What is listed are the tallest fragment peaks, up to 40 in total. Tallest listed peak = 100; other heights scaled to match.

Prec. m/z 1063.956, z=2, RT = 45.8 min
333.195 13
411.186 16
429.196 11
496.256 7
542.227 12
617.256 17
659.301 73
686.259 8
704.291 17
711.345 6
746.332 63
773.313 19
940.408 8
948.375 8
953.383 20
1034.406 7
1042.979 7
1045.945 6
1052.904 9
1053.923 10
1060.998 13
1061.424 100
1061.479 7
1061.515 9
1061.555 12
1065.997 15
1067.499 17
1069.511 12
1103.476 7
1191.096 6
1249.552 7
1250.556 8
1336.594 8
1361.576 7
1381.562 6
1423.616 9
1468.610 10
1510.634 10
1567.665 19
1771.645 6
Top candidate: [Acetyl]-AEVSMGSSSSSTDLSPEEER
Estimated probability: 90%
Alternatives: -
Modifications: acetylation on the N-terminus
Matched intensity: 50%
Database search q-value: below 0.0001
Measured neutral mass: 2125.897 Da
Identified fragments:
659.301 → y5
746.332 → y6
773.313 → b8-H2O
1567.665 → y15
704.291 → b7
617.256 → b6
411.186 → b4-H2O
542.227 → b5-H2O
429.196 → b4
1510.634 → y14
1468.610 → b15
1423.616 → y13
1250.556 → y11 M+1
1336.594 → y12
1034.406 → b11-H2O
1249.552 → y11
1381.562 → b14

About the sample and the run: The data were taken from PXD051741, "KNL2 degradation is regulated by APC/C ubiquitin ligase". Organism(s): Arabidopsis thaliana. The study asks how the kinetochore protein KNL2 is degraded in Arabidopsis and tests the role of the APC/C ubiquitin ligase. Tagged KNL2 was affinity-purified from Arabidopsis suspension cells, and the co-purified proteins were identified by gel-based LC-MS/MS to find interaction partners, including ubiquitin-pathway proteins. Digest: trypsin. The instrument in this experiment was maXis.